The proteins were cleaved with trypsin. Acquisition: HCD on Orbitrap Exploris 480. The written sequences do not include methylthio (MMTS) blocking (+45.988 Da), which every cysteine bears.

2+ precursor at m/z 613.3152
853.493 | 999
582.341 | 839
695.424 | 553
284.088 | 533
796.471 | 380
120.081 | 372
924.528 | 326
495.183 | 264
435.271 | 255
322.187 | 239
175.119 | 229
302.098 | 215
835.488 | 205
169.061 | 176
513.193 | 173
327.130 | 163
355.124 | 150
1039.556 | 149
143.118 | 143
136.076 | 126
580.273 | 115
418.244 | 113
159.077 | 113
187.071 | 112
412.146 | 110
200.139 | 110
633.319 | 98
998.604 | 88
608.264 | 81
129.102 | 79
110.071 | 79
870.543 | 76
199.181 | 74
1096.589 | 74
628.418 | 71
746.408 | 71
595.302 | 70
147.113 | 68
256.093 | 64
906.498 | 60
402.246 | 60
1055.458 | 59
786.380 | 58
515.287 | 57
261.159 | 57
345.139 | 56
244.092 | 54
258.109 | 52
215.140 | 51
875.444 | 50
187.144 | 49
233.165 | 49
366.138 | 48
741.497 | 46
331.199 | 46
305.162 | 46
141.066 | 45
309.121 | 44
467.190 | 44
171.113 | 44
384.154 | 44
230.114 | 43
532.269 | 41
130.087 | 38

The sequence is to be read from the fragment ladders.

The precursor is at m/z 613.3152, its charge is 2+, and its neutral mass is 1224.616 Da.

Take water plus a proton (19.018) as the start and read the y series from the C-terminus:
y1 175.119: +156.101 = R
y2 322.187: +147.068 = F
y3 435.271: +113.084 = L/I
y4 582.341: +147.070 = F
y5 695.424: +113.083 = L/I
y6 796.471: +101.047 = T
y7 853.493: +57.022 = G
y8 924.528: +71.035 = A
y9 1039.556: +115.028 = D
Last y ion to MH+: 186.07 = tentatively W, or A + D, or E + G, order unknown

From a start of one proton (1.007), the b ions read from the N-terminal end:
b(n) 187.071: +186.064 = tentatively W, or A + D, or E + G, order unknown
b(n) 302.098: +115.027 = D

Putting the steps together: {186.064}DAGTLFLFR. This is not a full sequence. I and L are not distinguished.

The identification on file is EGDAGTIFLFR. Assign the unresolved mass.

186.064: EG, 186.064 by calculation
Total: 1224.614 Da calculated, 1224.616 Da from the precursor.

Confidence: confident
Ion assignments: 120.081 is imm. F, 159.077 is a2, 169.061 is b2-H2O, 175.119 is y1, 187.071 is b2, 187.144 is int(TI-CO), 215.140 is int(TI), 230.114 is int(AGT), 233.165 is int(IF-CO), 244.092 is int(GDA), 261.159 is int(IF), 284.088 is b3-H2O, 302.098 is b3, 305.162 is y2-NH3, 322.187 is y2, 345.139 is int(DAGT), 355.124 is b4-H2O, 412.146 is b5-H2O, 418.244 is y3-NH3, 435.271 is y3, 513.193 is b6-H2O, 582.341 is y4, 695.424 is y5, 796.471 is y6, 835.488 is y7-H2O, 853.493 is y7, 924.528 is y8, 1039.556 is y9
Looks chimeric with: NLQEILIGAVR, charge 2, m/z 613.37; its peaks: 402.246 is y4, 741.497 is y7, 870.543 is y8, 998.604 is y9